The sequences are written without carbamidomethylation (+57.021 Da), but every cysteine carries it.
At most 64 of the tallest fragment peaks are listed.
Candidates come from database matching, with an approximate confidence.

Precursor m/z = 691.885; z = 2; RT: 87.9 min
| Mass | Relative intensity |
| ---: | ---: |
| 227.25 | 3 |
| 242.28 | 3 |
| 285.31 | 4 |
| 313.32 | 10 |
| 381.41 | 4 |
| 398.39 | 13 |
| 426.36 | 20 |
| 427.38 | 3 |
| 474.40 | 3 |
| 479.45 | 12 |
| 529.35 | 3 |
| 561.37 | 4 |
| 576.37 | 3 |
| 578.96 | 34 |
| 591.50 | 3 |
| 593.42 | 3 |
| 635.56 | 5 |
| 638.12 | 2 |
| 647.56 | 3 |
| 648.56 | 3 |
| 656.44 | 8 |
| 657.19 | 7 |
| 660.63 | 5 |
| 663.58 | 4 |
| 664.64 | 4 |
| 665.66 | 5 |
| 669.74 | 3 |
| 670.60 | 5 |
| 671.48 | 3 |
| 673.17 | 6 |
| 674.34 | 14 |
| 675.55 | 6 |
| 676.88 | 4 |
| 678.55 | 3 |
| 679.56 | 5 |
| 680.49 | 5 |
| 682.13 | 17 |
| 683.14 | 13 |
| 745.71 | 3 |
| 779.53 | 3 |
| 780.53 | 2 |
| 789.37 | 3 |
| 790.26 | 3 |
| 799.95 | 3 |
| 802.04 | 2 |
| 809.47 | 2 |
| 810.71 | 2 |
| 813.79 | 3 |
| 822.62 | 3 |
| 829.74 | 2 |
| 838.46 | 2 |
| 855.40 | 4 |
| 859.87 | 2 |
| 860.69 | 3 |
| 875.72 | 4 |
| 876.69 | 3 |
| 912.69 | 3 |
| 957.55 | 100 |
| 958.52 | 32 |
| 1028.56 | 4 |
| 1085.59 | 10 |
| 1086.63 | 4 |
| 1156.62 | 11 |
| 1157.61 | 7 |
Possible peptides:
  ILAGAPADLSGELR, 0.99
Modifications: none | Calculated mass: 1381.7565 Da | Cleavages seen: 8 of 13 | Neutral mass: 1381.755 Da
Ions assigned:
y9	957.55
y12++	578.96
y9 isotope	958.52
b5	426.36
y6	674.34
a5	398.39
y9++	479.45
y12	1156.62
y11	1085.59
y6-H2O	656.44
y12 isotope	1157.61
y11 isotope	1086.63
y10	1028.56
y5	561.37
y7	789.37
y4	474.40
b2	227.25
b5 isotope	427.38
b9	822.62
b7-H2O	576.37

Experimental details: Source organism: Magallana gigas. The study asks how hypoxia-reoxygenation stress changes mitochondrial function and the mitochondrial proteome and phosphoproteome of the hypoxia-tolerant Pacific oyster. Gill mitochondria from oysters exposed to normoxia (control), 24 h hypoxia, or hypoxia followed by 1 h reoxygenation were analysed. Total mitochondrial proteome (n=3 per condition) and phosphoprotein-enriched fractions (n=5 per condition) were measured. Sample details: material: gill mitochondria; extract: phosphoprotein-enriched mitochondrial proteins. Protein digestion was performed with trypsin. Fragmented by CID. Expect fragment mass errors of up to 0.5 m/z.